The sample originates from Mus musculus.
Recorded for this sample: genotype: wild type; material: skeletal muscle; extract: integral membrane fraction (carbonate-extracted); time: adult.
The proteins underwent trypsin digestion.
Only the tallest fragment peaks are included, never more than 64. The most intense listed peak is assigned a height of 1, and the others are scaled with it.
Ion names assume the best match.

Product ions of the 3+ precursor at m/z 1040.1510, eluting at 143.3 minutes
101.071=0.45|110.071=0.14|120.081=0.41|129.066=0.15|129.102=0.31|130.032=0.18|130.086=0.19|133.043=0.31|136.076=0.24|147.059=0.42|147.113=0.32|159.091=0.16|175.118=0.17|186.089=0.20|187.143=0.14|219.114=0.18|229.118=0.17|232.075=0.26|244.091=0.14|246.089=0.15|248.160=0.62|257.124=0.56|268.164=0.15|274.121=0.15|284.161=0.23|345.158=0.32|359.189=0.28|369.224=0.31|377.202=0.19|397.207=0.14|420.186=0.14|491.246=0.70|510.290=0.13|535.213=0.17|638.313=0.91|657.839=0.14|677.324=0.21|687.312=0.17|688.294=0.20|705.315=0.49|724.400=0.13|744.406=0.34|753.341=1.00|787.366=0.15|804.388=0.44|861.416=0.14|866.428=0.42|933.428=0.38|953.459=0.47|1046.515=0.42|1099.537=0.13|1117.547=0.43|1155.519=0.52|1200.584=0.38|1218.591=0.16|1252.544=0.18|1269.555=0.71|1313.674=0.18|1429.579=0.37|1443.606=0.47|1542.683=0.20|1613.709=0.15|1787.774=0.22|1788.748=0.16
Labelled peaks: -
Proposed peptide: no peptide assigned